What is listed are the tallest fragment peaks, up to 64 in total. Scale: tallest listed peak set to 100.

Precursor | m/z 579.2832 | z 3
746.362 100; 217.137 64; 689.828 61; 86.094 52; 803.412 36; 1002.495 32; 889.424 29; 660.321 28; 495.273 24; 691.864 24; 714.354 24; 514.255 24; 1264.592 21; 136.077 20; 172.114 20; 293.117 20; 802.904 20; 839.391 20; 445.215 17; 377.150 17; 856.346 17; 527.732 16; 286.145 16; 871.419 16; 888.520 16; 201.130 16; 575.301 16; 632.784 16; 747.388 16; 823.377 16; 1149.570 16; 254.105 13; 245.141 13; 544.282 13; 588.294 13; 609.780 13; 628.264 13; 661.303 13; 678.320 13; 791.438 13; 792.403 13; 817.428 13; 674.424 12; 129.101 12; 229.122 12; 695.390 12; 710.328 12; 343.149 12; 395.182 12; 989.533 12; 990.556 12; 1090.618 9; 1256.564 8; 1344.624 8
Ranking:
1. MLLNDFLNDQNRDK (prob. 0.99)
Calculated mass: 1734.8359 Da
Mass error: -4.7 ppm
Explained intensity: 43%
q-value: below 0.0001
Protein: Hydroxymethylglutaryl-CoA synthase, cytoplasmic (HMGCS1, Q01581)
Residues: 278-291
Fragment ions: imm L/I at 86.094; y(1)-H2O at 129.101; a(2) at 217.137; y(7)^2 at 445.215; y(11)^2 at 689.828; y(12)^2 at 746.362; y(13)^2 at 802.904; y(13)^2 13C at 803.412; y(7)-H2O at 871.419; y(7) at 889.424; y(8) at 1002.495; y(9) at 1149.570; y(10) at 1264.592

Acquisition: Organism(s): Homo sapiens. Sample conditions: strain: 585A1 induced pluripotent stem cell line; material: cells. Protease: trypsin. Acquired on TripleTOF 5600.